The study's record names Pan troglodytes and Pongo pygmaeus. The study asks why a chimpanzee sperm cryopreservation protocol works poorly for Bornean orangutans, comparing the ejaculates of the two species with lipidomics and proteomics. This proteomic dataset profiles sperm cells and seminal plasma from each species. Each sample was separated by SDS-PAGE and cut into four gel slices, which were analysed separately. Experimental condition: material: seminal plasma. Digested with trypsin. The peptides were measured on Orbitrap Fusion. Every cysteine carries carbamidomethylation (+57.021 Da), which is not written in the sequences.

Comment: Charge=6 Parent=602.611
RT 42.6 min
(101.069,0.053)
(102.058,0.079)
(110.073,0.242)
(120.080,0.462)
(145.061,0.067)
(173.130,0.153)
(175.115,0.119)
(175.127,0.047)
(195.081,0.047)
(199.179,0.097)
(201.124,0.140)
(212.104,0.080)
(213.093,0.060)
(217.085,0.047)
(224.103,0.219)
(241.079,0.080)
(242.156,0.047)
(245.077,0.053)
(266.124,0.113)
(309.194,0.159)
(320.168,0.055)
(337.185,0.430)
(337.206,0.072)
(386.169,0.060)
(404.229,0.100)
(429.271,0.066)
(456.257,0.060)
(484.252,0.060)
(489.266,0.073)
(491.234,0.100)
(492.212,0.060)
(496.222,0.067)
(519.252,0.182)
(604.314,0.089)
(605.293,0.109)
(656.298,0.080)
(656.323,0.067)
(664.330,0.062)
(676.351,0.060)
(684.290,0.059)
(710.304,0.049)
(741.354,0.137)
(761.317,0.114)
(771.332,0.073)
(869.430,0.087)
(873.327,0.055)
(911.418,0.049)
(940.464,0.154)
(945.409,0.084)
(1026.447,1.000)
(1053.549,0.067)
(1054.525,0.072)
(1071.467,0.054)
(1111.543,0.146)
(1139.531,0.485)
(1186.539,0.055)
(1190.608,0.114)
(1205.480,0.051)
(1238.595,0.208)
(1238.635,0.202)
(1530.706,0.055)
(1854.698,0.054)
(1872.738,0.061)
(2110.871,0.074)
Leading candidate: HQHGSHGGLDIVIIEEEDDSDHHLAQHLSNDR, 90%
Bonds covered: 15 of 31; Measured neutral mass: 3609.622 Da; Order taken from the database: H1-Q2, H3-H6, G7-L9, I14-D18, D19-D21, L28-R32
Annotated peaks: 604.314 -> y5 | 741.354 -> y6 | 869.430 -> y7 | 940.464 -> y8 | 1053.549 -> y9 | 1190.608 -> y10 | 664.330 -> y11 2+ | 266.124 -> b2 | 684.290 -> b6 | 911.418 -> b9 | 1026.447 -> b10 | 1139.531 -> b11 | 1238.595 -> b12 | 676.351 -> b13 2+ | 656.323 -> b18 3+ | 656.298 -> a6 | 1111.543 -> a11 | 101.069 -> immonium Q | 110.073 -> immonium H